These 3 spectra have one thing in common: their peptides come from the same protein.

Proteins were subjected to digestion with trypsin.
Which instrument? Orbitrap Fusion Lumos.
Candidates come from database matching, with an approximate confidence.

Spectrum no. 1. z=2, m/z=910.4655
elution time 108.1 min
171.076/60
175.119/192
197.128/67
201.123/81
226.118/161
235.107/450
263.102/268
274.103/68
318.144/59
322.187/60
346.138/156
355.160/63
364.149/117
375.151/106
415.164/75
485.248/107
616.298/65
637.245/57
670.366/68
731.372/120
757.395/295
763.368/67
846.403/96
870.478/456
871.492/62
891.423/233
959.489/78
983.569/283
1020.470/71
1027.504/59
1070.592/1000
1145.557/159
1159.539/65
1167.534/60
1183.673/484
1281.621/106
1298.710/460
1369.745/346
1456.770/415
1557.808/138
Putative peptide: DFTSADLSILSK[+57.0215]YFR (90%)
Fragment ions:
y(1)+	175.12
internal LS	201.12
a(2)+	235.11
b(2)+	263.10
internal SAD	274.10
y(2)+	322.19
b(3)-H2O+	346.14
b(3)+	364.15
internal TSAD	375.15
y(3)+	485.25
b(6)+	637.25
y(4)+	670.37
y(5)+	757.40
y(6)+	870.48
y(7)+	983.57
y(8)+	1070.59
y(9)+	1183.67
y(10)+	1298.71
y(11)+	1369.75
y(12)+	1456.77
y(13)+	1557.81

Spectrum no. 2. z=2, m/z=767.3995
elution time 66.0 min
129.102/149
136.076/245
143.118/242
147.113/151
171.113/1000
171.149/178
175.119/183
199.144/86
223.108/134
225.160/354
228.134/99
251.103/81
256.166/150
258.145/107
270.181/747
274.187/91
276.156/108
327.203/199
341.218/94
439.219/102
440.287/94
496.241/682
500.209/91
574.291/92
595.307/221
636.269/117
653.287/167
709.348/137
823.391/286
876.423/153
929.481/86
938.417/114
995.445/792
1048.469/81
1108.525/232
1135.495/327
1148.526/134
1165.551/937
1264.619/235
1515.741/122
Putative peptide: VAVVGLGDNNVGYEK (99%)
Fragment ions:
y(1)-H2O+	129.10
immonium Y	136.08
a(2)+	143.12
y(1)+	147.11
b(2)+	171.11
internal VV-CO	171.15
internal VV	199.14
internal GLG	228.13
internal VVG	256.17
y(2)-H2O+	258.15
b(3)+	270.18
y(2)+	276.16
internal AVVG	327.20
y(3)+	439.22
y(4)+	496.24
y(5)+	595.31
y(6)+	709.35
y(7)+	823.39
y(8)+	938.42
y(9)+	995.45
y(10)+	1108.53
y(11)-NH3+	1148.53
y(11)+	1165.55
y(12)+	1264.62

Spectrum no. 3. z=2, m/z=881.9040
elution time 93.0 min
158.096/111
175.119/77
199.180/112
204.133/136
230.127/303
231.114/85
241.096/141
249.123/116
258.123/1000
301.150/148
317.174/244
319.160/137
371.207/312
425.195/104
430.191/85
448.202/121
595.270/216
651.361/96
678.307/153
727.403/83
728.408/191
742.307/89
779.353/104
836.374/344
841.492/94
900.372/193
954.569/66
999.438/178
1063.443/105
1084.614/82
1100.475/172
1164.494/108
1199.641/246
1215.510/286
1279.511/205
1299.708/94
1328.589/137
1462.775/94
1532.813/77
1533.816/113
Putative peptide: WALIDTYGTM[+15.9949]FEDGK (99%)
Fragment ions:
y(2)+	204.13
a(2)+	230.13
b(2)+	258.12
y(3)-H2O+	301.15
y(3)+	319.16
b(3)+	371.21
y(4)-H2O+	430.19
y(4)+	448.20
y(5)+	595.27
y(6)-CH4SO+	678.31
y(6)+	742.31
y(7)-CH4SO+	779.35
y(8)-CH4SO+	836.37
y(8)+	900.37
y(9)-CH4SO+	999.44
y(9)+	1063.44
y(10)+	1164.49
y(11)-CH4SO+	1215.51
y(11)+	1279.51
y(12)-CH4SO+	1328.59

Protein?
Cytosol aminopeptidase (g.22067, A0A1B6F8M8, Cuerna arida).

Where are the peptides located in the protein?
VAVVGLGDNNVGYEK (116-130), DFTSADLSILSKYFR (464-478), WALIDTYGTMFEDGK (498-512).

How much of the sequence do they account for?
Of the 554 residues in the protein, the peptides cover 45, or 8%.